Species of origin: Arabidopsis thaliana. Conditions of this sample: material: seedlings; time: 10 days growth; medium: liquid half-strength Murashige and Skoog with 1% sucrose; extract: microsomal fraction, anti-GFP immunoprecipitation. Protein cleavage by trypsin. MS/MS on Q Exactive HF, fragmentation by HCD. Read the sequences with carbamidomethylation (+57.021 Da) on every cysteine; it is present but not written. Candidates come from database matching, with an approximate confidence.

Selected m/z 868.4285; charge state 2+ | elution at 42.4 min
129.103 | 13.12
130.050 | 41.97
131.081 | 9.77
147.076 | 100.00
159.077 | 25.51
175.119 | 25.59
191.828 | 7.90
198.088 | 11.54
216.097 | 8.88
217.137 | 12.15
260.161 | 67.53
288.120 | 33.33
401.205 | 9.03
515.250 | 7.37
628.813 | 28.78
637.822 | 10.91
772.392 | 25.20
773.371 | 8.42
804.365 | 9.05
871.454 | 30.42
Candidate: SAELNKEVSTNTAMIQ (confidence 99%)
Modified residues: none | Chemical formula: C71H122N20O28S | Calculated mass: 1734.8458 Da | Bond coverage: 9 of 15
Ions assigned:
130.050 → y1-NH3
131.081 → a2
147.076 → y1
159.077 → b2
198.088 → internal TN-H2O
216.097 → internal TN
260.161 → y2
288.120 → b3
401.205 → b4
515.250 → b5
628.813 → b12-H2O^2+
637.822 → b12^2+
772.392 → b7
871.454 → b8